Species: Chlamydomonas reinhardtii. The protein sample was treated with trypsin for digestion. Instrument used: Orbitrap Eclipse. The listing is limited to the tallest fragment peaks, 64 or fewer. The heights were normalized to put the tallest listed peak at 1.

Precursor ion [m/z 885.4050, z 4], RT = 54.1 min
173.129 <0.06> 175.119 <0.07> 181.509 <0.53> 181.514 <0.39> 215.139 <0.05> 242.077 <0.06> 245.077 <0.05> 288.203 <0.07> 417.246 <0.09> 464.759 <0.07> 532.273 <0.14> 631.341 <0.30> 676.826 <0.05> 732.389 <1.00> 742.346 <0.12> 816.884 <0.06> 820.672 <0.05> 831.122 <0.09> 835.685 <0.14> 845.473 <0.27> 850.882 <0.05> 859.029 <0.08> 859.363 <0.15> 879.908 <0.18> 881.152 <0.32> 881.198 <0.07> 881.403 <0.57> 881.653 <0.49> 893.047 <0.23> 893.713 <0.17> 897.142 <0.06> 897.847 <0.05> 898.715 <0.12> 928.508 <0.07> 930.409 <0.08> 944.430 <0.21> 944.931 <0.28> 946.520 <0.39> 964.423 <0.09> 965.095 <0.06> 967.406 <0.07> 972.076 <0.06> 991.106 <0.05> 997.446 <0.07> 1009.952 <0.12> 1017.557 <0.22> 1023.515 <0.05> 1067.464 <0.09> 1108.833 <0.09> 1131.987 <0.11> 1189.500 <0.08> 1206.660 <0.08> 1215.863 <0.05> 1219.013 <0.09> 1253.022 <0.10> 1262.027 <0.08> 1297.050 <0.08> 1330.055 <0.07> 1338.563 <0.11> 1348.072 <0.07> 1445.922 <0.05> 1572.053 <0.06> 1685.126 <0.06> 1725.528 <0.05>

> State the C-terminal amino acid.
R, arginine.

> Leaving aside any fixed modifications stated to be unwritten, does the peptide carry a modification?
No, there is none to report.

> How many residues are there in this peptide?
The peptide has 31 residues.

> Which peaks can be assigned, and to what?
175.119 [y1 +R], 288.203 [y2 +L], 417.246 [y3 +E], 532.273 [y4 +D], 631.341 [y5 +V], 732.389 [y6 +T], 845.473 [y7 +I], 946.520 [y8 +T], 1017.557 [y9 +A], 676.826 [b12^2], 742.346 [b13^2 +M], 879.908 [b15^2 +FQ], 944.430 [b16^2 +E], 1009.952 [b17^2 +M], 1067.464 [b18^2 +D], 1131.987 [b19^2 +E], 1189.500 [b20^2 +D], 1297.050 [b23^2 +GSA], 898.715 [b24^3 +T], 928.508 [y8-H2O], 464.759 [y8-H2O^2], 1253.022 [b22-NH3^2], 1338.563 [b24-H2O^2], 173.129 [a2], 881.152 [precursor-NH3^4], 215.139 [internal TI], 245.077 [internal DE], 881.403 [precursor-NH3^4 M+1], 881.653 [precursor-NH3^4 M+2], 944.931 [b16^2 M+1]

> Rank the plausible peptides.
SLPHMELAGMREMFQEMDEDGSATITVDELR (confidence 0.99)